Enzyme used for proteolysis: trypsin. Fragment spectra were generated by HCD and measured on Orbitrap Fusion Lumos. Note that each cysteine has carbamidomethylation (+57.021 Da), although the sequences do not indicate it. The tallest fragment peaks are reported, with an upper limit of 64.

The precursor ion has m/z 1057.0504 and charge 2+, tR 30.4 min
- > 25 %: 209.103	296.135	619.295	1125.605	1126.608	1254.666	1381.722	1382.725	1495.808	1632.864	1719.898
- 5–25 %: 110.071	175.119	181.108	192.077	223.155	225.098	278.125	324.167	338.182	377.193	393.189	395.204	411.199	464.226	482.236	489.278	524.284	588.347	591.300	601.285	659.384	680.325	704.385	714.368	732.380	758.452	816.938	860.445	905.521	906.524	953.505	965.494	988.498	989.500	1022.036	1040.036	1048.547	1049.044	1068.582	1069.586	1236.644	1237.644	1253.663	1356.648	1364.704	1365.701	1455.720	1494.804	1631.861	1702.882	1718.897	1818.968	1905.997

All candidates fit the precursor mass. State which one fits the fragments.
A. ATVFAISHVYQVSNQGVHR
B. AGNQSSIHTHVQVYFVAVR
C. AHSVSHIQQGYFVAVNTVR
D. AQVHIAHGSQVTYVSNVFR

C
Number of matched b and y ions: 2 for A, 1 for B, 21 for C and 1 for D.

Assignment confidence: high
Labelled peaks: 110.07 -> imm H; 175.12 -> y_1; 181.11 -> a_2; 209.10 -> b_2; 225.10 -> int(HS); 278.13 -> b_3-H2O; 296.14 -> b_3; 324.17 -> int(HSV); 338.18 -> int(SHI); 377.19 -> b_4-H2O; 395.20 -> b_4; 411.20 -> int(HSVS); 464.23 -> b_5-H2O; 482.24 -> b_5; 489.28 -> y_4; 588.35 -> y_5; 591.30 -> a_6; 601.29 -> b_6-H2O; 619.30 -> b_6; 659.38 -> y_6; 704.39 -> a_7; 714.37 -> b_7-H2O; 732.38 -> b_7; 758.45 -> y_7; 860.45 -> b_8; 905.52 -> y_8; 906.52 -> y_8 iso1; 988.50 -> b_9; 989.50 -> b_9 iso1; 1048.55 -> precursor-NH3^2+; 1049.04 -> precursor-NH3^2+ iso1; 1068.58 -> y_9; 1125.61 -> y_10; 1236.64 -> y_11-NH3; 1237.64 -> y_11-NH3 iso1; 1253.66 -> y_11; 1364.70 -> y_12-NH3; 1365.70 -> y_12-NH3 iso1; 1381.72 -> y_12; 1494.80 -> y_13; 1631.86 -> y_14; 1718.90 -> y_15